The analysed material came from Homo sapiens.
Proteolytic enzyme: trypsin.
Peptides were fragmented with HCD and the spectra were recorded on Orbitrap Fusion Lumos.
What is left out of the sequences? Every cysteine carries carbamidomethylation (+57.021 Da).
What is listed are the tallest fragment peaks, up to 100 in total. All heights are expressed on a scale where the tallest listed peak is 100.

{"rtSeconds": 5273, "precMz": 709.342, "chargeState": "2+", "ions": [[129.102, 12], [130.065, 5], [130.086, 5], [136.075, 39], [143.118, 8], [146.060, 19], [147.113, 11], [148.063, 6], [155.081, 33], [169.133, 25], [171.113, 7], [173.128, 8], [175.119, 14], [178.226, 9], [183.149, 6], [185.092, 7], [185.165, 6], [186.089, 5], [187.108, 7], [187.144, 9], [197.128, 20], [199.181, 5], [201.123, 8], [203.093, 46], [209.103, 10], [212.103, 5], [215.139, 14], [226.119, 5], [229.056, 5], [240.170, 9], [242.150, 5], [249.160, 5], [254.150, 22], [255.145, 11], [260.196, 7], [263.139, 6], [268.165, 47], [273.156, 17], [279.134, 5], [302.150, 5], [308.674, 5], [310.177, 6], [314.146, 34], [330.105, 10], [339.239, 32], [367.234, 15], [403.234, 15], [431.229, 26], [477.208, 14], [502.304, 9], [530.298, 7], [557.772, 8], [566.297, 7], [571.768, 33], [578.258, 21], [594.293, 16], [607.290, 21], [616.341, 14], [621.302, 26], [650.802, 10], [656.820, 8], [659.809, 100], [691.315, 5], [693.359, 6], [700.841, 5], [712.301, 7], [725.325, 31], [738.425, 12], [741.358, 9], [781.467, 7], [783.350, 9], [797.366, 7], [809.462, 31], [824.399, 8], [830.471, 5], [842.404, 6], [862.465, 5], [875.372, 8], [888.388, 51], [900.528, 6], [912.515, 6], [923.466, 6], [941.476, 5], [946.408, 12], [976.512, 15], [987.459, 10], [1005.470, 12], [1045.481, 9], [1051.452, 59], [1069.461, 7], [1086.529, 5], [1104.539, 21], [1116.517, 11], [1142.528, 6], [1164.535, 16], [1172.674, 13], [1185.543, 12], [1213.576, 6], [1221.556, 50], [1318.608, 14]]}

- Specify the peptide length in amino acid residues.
  Residue count: 12.

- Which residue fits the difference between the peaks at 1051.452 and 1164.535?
  The step is 113.083; leucine or isoleucine (L/I) has residue mass 113.084 and matches it.

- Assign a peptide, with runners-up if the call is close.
  VPGLYYFTYHAS (confidence 0.99)

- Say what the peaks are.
  immonium Y (136.075), internal-GL-28 (143.118), internal-PG (155.081), a2 (169.133), internal-GL (171.113), b2 (197.128), internal-HA (209.103), b3 (254.150), internal-PGL (268.165), y3 (314.146), a4 (339.239), b4 (367.234), internal-PGLY (431.229), y4 (477.208), a5 (502.304), b5 (530.298), y5 (578.258), internal-PGLYY (594.293), b10^2 (621.302), y11-18^2 (650.802), b11^2 (656.820), y11^2 (659.809), b6 (693.359), y6 (725.325), internal-PGLYYF (741.358), y7 (888.388), b8-18 (923.466), b8 (941.476), y8 (1051.452), b9-18 (1086.529), b9 (1104.539), y9 (1164.535), y10 (1221.556), y11 (1318.608)

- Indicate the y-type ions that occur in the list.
  y3, y4, y5, y6, y7, y8, y9, y10 and y11.